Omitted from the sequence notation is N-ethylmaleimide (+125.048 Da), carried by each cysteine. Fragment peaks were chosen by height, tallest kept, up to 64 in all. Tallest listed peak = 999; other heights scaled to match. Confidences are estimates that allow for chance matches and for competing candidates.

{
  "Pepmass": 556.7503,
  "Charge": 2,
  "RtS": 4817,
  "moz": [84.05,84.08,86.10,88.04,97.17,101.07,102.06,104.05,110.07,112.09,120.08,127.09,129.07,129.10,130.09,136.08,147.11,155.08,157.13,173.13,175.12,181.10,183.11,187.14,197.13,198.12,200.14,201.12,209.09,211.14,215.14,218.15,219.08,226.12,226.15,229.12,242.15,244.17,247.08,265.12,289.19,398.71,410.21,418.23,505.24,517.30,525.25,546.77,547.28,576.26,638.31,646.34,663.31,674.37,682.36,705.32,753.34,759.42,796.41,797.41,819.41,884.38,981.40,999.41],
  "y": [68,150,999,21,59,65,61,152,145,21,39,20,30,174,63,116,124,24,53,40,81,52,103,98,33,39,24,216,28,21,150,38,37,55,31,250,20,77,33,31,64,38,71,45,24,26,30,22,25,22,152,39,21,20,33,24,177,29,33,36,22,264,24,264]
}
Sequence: IDMDGYEAAK, 0.99
PTMs: none
Calculated monoisotopic mass: 1111.4856 Da
Explained intensity: 66%
Residues the ladder does not order: G5-Y6
Fragment assignments:
* 84.05 = imm E-H2O
* 84.08 = imm K-NH3
* 86.10 = imm L/I
* 88.04 = imm D
* 102.06 = imm E
* 104.05 = imm M
* 129.10 = y1-H2O
* 130.09 = y1-NH3
* 136.08 = imm Y
* 147.11 = y1
* 200.14 = y2-H2O
* 201.12 = a2
* 218.15 = y2
* 219.08 = internal DM-CO
* 229.12 = b2
* 247.08 = internal DM
* 289.19 = y3
* 418.23 = y4
* 638.31 = y6
* 753.34 = y7
* 884.38 = y8
* 981.40 = y9-H2O
* 999.41 = y9

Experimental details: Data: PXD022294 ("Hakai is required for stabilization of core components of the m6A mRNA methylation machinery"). The sample comes from Drosophila melanogaster. Conditions of this sample: strain: S2R+; material: cells; genotype: control knockdown (lacZ dsRNA). The proteins were cleaved with trypsin. Instrument: Q Exactive Plus; fragmentation: HCD.